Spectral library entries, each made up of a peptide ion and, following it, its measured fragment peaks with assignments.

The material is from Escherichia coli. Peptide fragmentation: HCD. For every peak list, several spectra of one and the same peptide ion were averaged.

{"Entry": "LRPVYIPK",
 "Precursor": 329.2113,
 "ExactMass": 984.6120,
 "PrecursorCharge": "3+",
 "mz_values": [69.071, 70.066, 72.082, 74.061, 84.045, 84.081, 86.097, 98.985, 101.108, 110.072, 115.087, 116.071, 120.081, 129.102, 130.087, 131.082, 136.076, 143.118, 147.113, 156.077, 157.134, 158.093, 159.077, 169.133, 173.129, 175.119, 197.129, 201.124, 211.144, 219.627, 219.663, 225.098, 226.155, 238.014, 244.165, 249.128, 249.159, 253.166, 257.162, 261.645, 270.193, 274.188, 284.648, 288.203, 290.161, 293.161, 308.172, 325.235, 331.208, 357.255, 375.235, 377.195, 400.215, 410.219, 438.246, 438.318, 448.232, 466.242, 466.313, 504.294, 522.304, 557.375, 601.383, 629.377],
 "intensity_values": [4, 59, 29, 15, 5, 21, 100, 4, 4, 44, 5, 3, 76, 22, 11, 4, 54, 17, 28, 5, 4, 5, 4, 13, 8, 33, 4, 5, 4, 4, 21, 6, 14, 6, 69, 6, 4, 23, 4, 3, 12, 31, 5, 4, 4, 12, 5, 7, 5, 6, 59, 5, 4, 5, 4, 10, 10, 6, 24, 4, 4, 7, 12, 24],
 "label": ["", "immonium P", "immonium V", "y1 2+", "", "immonium K-NH3", "immonium L/I", "", "immonium K", "", "", "", "", "y1-H2O", "y1-NH3", "", "immonium Y", "", "y1", "", "", "", "", "internal PV-CO", "", "b3-H2O 2+", "internal PV", "", "internal IP", "", "", "", "y2-H2O", "", "y2", "", "", "b2-NH3", "", "", "b2", "", "", "", "", "", "", "", "", "", "", "", "", "", "", "a4", "", "", "b4", "", "", "", "a5", "b5"]}
Est. probability: 0.99

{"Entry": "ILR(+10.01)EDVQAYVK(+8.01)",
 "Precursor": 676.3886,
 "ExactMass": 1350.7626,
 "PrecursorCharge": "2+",
 "mz_values": [90.095, 91.054, 101.071, 102.055, 110.071, 119.049, 120.081, 120.095, 129.066, 129.102, 133.060, 136.075, 137.103, 137.116, 141.102, 155.126, 157.133, 159.091, 167.092, 167.103, 169.097, 175.118, 181.096, 185.127, 197.128, 199.107, 199.180, 207.112, 226.118, 227.102, 235.107, 235.143, 254.195, 267.116, 280.187, 284.123, 319.180, 327.164, 354.717, 355.159, 377.227, 393.161, 432.744, 483.290, 552.311, 565.367, 580.304, 598.317, 619.331, 637.352, 713.344, 736.421, 751.393, 753.446, 812.412, 836.484, 864.480, 907.521, 935.516, 940.469, 1069.506, 1070.590, 1098.578, 1169.652],
 "intensity_values": [64, 17, 18, 8, 30, 10, 21, 4, 6, 14, 7, 100, 39, 47, 9, 42, 11, 5, 11, 4, 8, 6, 4, 20, 4, 28, 8, 6, 8, 20, 4, 6, 14, 4, 4, 19, 4, 5, 6, 9, 7, 4, 7, 48, 5, 5, 5, 26, 5, 41, 14, 23, 4, 5, 10, 6, 29, 38, 43, 25, 6, 30, 22, 12],
 "label": ["", "", "immonium Q", "immonium E", "", "", "", "", "", "", "", "immonium Y", "", "y1-H2O", "", "y1", "", "", "", "", "", "", "", "", "", "", "a2", "", "", "", "", "", "y2", "", "", "", "b5 2+", "", "", "", "", "", "b7 2+", "", "", "", "", "", "", "b5", "", "b6", "", "", "", "a7", "b7", "a8", "b8", "", "", "a9", "b9", ""]}
Est. probability: 0.99

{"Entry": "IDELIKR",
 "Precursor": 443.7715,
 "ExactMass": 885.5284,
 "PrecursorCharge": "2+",
 "mz_values": [101.071, 102.055, 110.072, 112.087, 116.071, 120.081, 129.102, 129.111, 130.087, 136.076, 143.118, 147.113, 148.061, 155.082, 157.134, 158.092, 171.113, 175.119, 183.113, 185.129, 186.125, 187.108, 197.129, 201.124, 204.135, 215.139, 217.082, 225.124, 229.118, 242.152, 242.187, 243.135, 245.076, 254.150, 265.195, 272.173, 286.188, 303.214, 303.444, 320.711, 329.716, 330.170, 340.152, 358.161, 378.721, 387.230, 387.731, 416.298, 425.239, 435.263, 471.244, 529.382, 579.273, 640.415, 641.402, 646.357, 658.425, 680.322, 756.434, 757.433, 773.451],
 "intensity_values": [4, 10, 15, 3, 4, 7, 54, 1, 20, 20, 4, 23, 2, 12, 20, 4, 5, 48, 14, 8, 3, 2, 8, 38, 7, 7, 4, 3, 51, 3, 4, 5, 11, 6, 4, 3, 3, 19, 5, 23, 20, 3, 2, 26, 4, 34, 35, 35, 3, 9, 7, 35, 5, 6, 6, 9, 60, 4, 7, 7, 100],
 "label": ["", "immonium E", "", "immonium R-NH3", "", "", "", "immonium R", "", "", "", "", "", "", "", "y1-NH3", "", "y1", "", "", "", "", "", "a2", "", "internal EL-CO", "internal DE-CO", "internal EL-H2O", "b2", "", "internal IK", "internal EL", "internal DE", "", "y4 2+", "", "y2-NH3", "y2", "", "y5-H2O 2+", "y5 2+", "a3", "b3-H2O", "b3", "", "y6 2+", "", "y3", "", "precursor-NH3 2+", "b4", "y4", "", "y5-H2O", "y5-NH3", "", "y5", "", "", "", "y6"]}
Est. probability: 0.99

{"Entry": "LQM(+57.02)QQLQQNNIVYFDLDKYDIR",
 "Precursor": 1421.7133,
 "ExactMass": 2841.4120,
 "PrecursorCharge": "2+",
 "mz_values": [90.095, 101.071, 110.071, 116.071, 120.081, 129.066, 129.102, 131.118, 136.075, 137.116, 158.092, 167.081, 175.118, 185.127, 195.076, 197.128, 201.123, 212.102, 225.123, 229.129, 239.113, 240.097, 242.149, 257.124, 259.176, 267.108, 271.176, 278.113, 288.202, 290.149, 293.123, 295.139, 306.108, 307.176, 308.160, 323.134, 325.186, 340.161, 342.213, 353.181, 403.229, 408.223, 434.166, 436.217, 451.192, 453.244, 470.271, 481.239, 546.266, 547.249, 563.292, 564.276, 566.292, 581.266, 581.304, 677.360, 694.387, 809.414, 822.445, 922.497, 1037.526, 1184.593, 1347.651, 1446.723],
 "intensity_values": [9, 13, 7, 3, 7, 6, 11, 11, 10, 7, 5, 4, 30, 6, 19, 5, 4, 27, 7, 4, 4, 10, 20, 6, 4, 6, 5, 3, 100, 4, 5, 5, 7, 9, 16, 21, 11, 9, 19, 10, 7, 4, 5, 9, 11, 10, 15, 4, 4, 7, 3, 15, 7, 3, 21, 5, 46, 6, 3, 20, 7, 7, 11, 7],
 "label": ["", "immonium Q", "", "", "immonium F", "", "", "", "immonium Y", "", "y1-NH3", "", "y1", "", "", "", "", "", "b2-NH3", "internal QQ-CO", "", "", "b2", "internal QQ", "", "", "y2-NH3", "", "y2", "", "", "", "", "", "", "", "", "", "", "", "y3", "", "", "", "", "", "", "", "", "", "", "", "y4", "", "", "y5-NH3", "y5", "y6", "", "y7", "y8", "y9", "y10", "y11"]}
Est. probability: 0.99